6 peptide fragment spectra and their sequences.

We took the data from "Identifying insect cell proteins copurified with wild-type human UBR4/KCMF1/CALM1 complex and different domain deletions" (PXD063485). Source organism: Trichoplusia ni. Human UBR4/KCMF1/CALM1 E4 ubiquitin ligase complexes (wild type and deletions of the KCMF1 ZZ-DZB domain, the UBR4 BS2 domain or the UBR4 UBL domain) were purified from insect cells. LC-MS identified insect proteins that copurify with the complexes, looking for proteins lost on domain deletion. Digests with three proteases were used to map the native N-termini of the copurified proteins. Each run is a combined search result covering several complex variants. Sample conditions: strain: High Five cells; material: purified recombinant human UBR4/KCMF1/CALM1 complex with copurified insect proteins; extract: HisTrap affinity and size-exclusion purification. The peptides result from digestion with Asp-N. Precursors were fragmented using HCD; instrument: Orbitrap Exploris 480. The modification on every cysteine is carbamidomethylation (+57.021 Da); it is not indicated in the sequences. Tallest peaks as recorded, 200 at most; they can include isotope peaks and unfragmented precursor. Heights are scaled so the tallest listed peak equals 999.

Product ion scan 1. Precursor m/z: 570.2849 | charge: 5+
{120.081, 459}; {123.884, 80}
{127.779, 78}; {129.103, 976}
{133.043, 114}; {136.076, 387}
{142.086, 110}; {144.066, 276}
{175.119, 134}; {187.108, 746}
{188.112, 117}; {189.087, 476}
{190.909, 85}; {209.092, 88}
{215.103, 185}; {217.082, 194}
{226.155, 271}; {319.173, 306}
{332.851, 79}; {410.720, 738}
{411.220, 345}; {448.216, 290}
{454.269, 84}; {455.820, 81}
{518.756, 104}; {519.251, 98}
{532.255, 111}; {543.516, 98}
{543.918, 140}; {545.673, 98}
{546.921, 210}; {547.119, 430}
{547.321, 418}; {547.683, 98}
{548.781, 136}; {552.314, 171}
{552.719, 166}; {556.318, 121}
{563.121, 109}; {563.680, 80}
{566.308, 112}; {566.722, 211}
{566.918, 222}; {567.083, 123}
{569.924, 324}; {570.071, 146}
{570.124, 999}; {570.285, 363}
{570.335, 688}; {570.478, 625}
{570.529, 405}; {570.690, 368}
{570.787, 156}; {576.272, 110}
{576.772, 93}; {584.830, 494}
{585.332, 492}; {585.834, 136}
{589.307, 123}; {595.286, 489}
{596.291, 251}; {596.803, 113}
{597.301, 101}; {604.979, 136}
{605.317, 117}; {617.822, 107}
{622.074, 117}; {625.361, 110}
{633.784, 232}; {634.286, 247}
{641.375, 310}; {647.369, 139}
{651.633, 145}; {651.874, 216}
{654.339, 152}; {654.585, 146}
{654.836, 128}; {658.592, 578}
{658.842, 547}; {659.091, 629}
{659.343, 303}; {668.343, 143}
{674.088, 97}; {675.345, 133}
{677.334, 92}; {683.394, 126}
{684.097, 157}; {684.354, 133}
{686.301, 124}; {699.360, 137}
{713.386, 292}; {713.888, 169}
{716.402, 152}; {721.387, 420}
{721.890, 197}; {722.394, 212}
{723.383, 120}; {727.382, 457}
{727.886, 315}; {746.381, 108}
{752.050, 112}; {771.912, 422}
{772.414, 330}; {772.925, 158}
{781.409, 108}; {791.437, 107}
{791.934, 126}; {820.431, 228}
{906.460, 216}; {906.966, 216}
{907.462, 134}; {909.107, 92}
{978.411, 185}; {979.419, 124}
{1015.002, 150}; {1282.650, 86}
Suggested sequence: DTFGRYTVRLPFKDDSEPKFEGSR
Certainty: near certain
Theoretical neutral mass: 2846.3988 Da | Matched intensity: 28% | Order taken from the database: D1-T2, F3-R9, L10-F12, S16-E17, G22-S23
Peak annotations: 120.081 is imm F; 136.076 is imm Y; 175.119 is y1; 189.087 is a2; 217.082 is b2; 319.173 is y3; 410.720 is y7²⁺; 411.220 is y7²⁺ 13C; 448.216 is y4; 518.756 is y9²⁺; 548.781 is b9²⁺; 570.285 is parent⁵⁺; 576.272 is y10²⁺; 576.772 is y10²⁺ 13C; 595.286 is y5; 596.291 is y5 13C; 596.803 is b10-NH3²⁺; 597.301 is b10-NH3²⁺ 13C; 633.784 is y11²⁺; 634.286 is y11²⁺ 13C; 723.383 is y6; 727.382 is b12²⁺; 727.886 is b12²⁺ 13C; 791.437 is b13²⁺; 791.934 is b13²⁺ 13C; 820.431 is y7; 906.460 is b15²⁺; 906.966 is b15²⁺ 13C; 907.462 is b15²⁺ 13C2

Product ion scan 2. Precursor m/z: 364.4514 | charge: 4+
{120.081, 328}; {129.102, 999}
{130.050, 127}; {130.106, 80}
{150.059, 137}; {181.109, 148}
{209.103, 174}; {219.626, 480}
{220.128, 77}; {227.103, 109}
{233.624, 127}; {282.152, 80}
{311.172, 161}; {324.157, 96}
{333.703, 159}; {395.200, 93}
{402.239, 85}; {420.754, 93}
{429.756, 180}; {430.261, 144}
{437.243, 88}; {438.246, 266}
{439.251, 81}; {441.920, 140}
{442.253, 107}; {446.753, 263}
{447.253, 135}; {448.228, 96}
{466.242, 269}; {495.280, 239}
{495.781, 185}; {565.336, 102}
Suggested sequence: [+42.0106]-SKAHPPELKKFM
Certainty: very likely
Theoretical neutral mass: 1453.7752 Da | Matched intensity: 59% | Order taken from the database: K2-H4, P6-E7, L8-F11
Peak annotations: 120.081 is imm F; 130.050 is b1; 150.059 is y1; 181.109 is internal AH-CO; 209.103 is internal AH; 227.103 is internal PE; 233.624 is b4²⁺; 282.152 is b5²⁺; 311.172 is b3-H2O; 324.157 is internal PPE; 333.703 is y5²⁺; 395.200 is b7²⁺; 437.243 is internal PPEL; 438.246 is a4; 439.251 is a4 13C; 446.753 is y7²⁺; 447.253 is y7²⁺ 13C; 448.228 is b4-H2O; 466.242 is b4; 495.280 is y8²⁺; 495.781 is y8²⁺ 13C; 565.336 is internal PPELK

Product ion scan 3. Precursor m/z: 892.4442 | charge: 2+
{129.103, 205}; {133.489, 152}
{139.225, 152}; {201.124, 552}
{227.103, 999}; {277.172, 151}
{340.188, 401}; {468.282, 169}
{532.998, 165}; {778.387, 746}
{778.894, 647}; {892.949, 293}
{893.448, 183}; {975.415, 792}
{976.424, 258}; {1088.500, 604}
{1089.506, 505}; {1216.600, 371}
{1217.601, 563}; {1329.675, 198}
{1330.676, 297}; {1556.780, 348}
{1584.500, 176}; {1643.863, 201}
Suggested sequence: DIPEIKLFGRWSCY
Certainty: very likely
Theoretical neutral mass: 1782.8763 Da | Matched intensity: 72% | Order taken from the database: D1-I2, P3-E4, F8-Y14
Peak annotations: 201.124 is a2; 227.103 is internal PE; 340.188 is internal IPE; 468.282 is internal PEIK; 778.387 is y12²⁺; 778.894 is y12²⁺ 13C; 975.415 is y7; 976.424 is y7 13C; 1088.500 is y8; 1089.506 is y8 13C; 1216.600 is y9; 1329.675 is y10; 1330.676 is y10 13C

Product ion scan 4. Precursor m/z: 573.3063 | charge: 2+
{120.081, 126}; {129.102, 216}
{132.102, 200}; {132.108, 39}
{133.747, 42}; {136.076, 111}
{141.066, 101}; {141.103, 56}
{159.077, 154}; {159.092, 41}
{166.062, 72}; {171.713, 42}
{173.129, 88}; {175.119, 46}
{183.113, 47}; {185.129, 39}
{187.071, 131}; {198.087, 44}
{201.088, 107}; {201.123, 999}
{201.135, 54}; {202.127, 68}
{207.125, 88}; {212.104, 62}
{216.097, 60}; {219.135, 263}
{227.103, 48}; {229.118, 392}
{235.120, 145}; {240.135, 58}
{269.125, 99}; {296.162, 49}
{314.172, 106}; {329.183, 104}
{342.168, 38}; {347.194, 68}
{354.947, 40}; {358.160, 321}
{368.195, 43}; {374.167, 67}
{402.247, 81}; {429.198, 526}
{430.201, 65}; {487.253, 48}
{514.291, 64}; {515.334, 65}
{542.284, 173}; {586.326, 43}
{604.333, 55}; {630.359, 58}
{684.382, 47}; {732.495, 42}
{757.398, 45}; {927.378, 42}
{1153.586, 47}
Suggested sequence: DIEALVGTQSL
Certainty: near certain
Theoretical neutral mass: 1144.5976 Da | Matched intensity: 66% | Order taken from the database: D1-I2, V6-T8
Peak annotations: 132.102 is y1; 141.066 is internal GT-H2O; 159.077 is internal GT; 185.129 is internal AL; 198.087 is internal QS-H2O; 201.088 is internal EA; 201.123 is a2; 202.127 is a2 13C; 216.097 is internal QS; 219.135 is y2; 229.118 is b2; 296.162 is internal IEA-H2O; 314.172 is internal IEA; 329.183 is y3-H2O; 347.194 is y3; 358.160 is b3; 374.167 is internal GTQS; 429.198 is b4; 430.201 is b4 13C; 487.253 is y5-H2O; 514.291 is a5; 542.284 is b5; 586.326 is y6-H2O; 604.333 is y6

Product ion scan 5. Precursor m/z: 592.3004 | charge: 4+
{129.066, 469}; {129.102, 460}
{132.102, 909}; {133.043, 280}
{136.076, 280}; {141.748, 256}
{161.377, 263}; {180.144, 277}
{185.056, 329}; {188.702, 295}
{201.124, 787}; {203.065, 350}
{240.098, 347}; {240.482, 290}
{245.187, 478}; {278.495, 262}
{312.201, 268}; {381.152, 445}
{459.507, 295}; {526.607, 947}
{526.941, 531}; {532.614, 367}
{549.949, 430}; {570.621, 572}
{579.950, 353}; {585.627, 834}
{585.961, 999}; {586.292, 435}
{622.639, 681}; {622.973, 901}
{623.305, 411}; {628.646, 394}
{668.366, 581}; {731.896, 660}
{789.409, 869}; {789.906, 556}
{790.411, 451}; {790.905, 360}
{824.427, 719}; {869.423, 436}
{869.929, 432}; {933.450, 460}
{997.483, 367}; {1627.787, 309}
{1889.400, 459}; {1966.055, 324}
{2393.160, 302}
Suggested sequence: DQHISKLQRDLQDCQQQLL
Certainty: very likely
Theoretical neutral mass: 2365.1808 Da | Matched intensity: 47% | Order taken from the database: D1-H3, I4-Q12
Peak annotations: 132.102 is y1; 133.043 is imm C(cam); 245.187 is y2; 381.152 is b3; 526.607 is b13³⁺; 526.941 is b13³⁺ 13C; 579.950 is b14³⁺; 622.639 is b15³⁺; 622.973 is b15³⁺ 13C; 623.305 is b15³⁺ 13C2; 731.896 is b12²⁺; 789.409 is b13²⁺; 789.906 is b13²⁺ 13C; 790.411 is b13²⁺ 13C2; 790.905 is b13²⁺ 13C3; 869.423 is b14²⁺; 869.929 is b14²⁺ 13C; 933.450 is b15²⁺; 997.483 is b16²⁺

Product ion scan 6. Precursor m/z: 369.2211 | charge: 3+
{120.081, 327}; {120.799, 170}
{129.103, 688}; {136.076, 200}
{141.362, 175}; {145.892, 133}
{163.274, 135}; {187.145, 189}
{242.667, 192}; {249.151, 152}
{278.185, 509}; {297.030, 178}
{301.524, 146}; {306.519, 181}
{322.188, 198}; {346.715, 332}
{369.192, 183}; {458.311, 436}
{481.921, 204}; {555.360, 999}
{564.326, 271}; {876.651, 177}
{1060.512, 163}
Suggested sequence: DKGIHPIRVA
Certainty: very likely
Theoretical neutral mass: 1104.6404 Da | Matched intensity: 36% | Order taken from the database: D1-I4, I7-A10
Peak annotations: 278.185 is y5²⁺; 346.715 is y6²⁺; 458.311 is y4; 555.360 is y5